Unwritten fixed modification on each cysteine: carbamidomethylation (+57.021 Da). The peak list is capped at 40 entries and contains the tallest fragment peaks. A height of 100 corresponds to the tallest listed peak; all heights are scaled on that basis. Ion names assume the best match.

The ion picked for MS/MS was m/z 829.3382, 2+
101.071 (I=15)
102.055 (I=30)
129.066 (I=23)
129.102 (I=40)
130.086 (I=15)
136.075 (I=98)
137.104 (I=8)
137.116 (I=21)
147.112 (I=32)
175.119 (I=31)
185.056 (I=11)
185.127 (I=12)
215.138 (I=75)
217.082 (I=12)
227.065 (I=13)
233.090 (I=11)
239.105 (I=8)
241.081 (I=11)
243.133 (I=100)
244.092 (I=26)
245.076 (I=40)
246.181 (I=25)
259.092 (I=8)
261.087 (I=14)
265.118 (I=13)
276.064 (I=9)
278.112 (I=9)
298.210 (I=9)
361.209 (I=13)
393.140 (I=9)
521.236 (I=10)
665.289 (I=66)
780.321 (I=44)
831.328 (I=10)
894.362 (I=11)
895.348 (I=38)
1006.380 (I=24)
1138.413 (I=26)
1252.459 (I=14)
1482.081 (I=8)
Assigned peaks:
147.112 y1
246.181 y2
361.209 y3
521.236 y4
665.289 y6
780.321 y7
895.348 y8
1138.413 y10
1252.459 y11
243.133 b2
129.102 y1-H2O
130.086 y1-NH3
1006.380 y9-NH3
215.138 a2
244.092 int. DQ
276.064 int. CD
278.112 int. YN
393.140 int. YND
101.071 immonium Q
102.055 immonium E
136.075 immonium Y
Leading candidate: IEYNDQN[+0.9840]DGSCDVK - very likely or IEYNDQ[+0.9840]NDGSCDVK - long shot
Localization is not certain.
PTMs: deamidation on N7 | Elemental formula: C66H100N18O30S | Mass error: +2.7 ppm | Intensity explained: 72% | From protein: Filamin-B (FLNB, O75369) | Species: Homo sapiens

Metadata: Derived from Homo sapiens. The peptides result from digestion with trypsin. Fragmentation = HCD.